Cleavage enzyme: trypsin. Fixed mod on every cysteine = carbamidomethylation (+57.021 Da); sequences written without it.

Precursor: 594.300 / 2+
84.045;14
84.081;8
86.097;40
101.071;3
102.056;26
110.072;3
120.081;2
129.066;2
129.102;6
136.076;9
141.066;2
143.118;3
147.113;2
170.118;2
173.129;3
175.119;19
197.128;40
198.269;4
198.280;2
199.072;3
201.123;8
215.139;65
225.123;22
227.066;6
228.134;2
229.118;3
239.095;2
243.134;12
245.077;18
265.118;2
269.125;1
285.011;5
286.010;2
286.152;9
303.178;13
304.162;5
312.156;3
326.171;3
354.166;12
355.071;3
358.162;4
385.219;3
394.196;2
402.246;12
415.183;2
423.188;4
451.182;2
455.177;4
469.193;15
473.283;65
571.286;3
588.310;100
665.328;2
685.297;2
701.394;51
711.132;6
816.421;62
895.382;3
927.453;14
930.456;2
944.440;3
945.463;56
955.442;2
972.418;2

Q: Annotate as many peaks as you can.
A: 175.119 -> y1, 303.178 -> y2, 402.246 -> y3, 473.283 -> y4, 588.310 -> y5, 701.394 -> y6, 816.421 -> y7, 945.463 -> y8, 243.134 -> b2, 286.152 -> y2-17, 385.219 -> y3-17, 571.286 -> y5-17, 927.453 -> y8-18, 225.123 -> b2-18, 354.166 -> b3-18, 469.193 -> b4-18, 102.056 -> a1, 215.139 -> a2, 201.123 -> DI-28 internal, 227.066 -> ED-18 internal, 228.134 -> VQ internal, 229.118 -> DI internal, 245.077 -> ED internal, 358.162 -> LED internal, 415.183 -> DIDA internal, 84.045 -> imm E-18, 86.097 -> imm L/I, 101.071 -> imm Q

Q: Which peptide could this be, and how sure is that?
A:
  ELEDIDAVQR	0.99

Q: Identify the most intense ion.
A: The m/z 588.310 peak is y5, meaning the last 5 residues (DAVQR), charge 1+.

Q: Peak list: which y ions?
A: y1, y2, y3, y4, y5, y6, y7 and y8.